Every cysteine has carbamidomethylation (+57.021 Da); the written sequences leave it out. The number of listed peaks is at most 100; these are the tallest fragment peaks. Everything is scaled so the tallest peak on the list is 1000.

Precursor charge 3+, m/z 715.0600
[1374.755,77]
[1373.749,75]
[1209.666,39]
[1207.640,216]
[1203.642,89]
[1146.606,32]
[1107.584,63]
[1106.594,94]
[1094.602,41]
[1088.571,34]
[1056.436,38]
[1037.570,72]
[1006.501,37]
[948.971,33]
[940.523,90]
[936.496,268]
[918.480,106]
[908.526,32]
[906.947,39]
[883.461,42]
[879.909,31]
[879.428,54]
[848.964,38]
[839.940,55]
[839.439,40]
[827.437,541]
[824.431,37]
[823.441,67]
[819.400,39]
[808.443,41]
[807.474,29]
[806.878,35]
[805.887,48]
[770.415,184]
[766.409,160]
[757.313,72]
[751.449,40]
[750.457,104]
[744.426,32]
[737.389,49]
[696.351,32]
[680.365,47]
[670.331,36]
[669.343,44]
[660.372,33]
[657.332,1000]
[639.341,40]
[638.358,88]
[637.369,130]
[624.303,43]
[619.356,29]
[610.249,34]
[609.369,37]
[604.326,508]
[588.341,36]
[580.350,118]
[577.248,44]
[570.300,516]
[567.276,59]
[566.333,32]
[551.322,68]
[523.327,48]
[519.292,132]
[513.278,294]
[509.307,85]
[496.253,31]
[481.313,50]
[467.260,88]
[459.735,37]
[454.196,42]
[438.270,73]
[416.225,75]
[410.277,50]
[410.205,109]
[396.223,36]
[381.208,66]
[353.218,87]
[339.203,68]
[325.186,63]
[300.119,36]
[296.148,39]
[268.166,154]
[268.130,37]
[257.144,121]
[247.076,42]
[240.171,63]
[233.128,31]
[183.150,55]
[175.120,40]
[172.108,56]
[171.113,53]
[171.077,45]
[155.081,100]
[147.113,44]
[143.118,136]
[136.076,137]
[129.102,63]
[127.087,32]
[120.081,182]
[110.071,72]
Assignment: GLPGIAGALGEP(ox)GPLGISGPP(ox)GAR 75% or anything else 25%
Observed mass: 2142.158 Da
Peak identities:
- 657.332: y7
- 827.437: y9
- 570.300: y6
- 604.326: y13^2
- 513.278: y5
- 1207.640: y13
- 770.415: y8
- 268.166: b3
- 143.118: a2
- 519.292: y11^2
- 637.369: b8
- 257.144: y5^2
- 750.457: b9
- 155.081: internal PG
- 1106.594: b13
- 940.523: y10
- 1203.642: b14
- 467.260: internal PGIAGA
- 509.307: b6
- 1374.755: b16 isotope
- 1373.749: b16
- 416.225: y4
- 438.270: b5
- 1037.570: y11
- 551.322: internal P(ox)GPLGI
- 339.203: internal PGIA
- 325.186: b4
- 240.171: a3
- 171.113: b2
- 481.313: a6
- 410.277: a5
- 171.077: internal P(ox)G
- 1094.602: y12
- 175.120: y1
- 609.369: a8
- 268.130: internal P(ox)GP
- 300.119: internal GEP(ox)
- 396.223: internal PGIAG
- 1088.571: b13-18
- 127.087: internal PG-28
- 566.333: b7
- 496.253: y5-17
- 807.474: b10
- 619.356: b8-18

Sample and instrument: Source organism: Mus musculus. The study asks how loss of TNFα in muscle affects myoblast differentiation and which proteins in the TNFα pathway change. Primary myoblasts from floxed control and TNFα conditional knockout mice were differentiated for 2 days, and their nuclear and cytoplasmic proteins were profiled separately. Sample details: material: primary myoblasts; genotype: floxed control (Tnf flox); time: 2 days differentiation; extract: nuclear protein fraction. Proteolytic enzyme: trypsin. MS/MS on Orbitrap Exploris 480, fragmentation by HCD.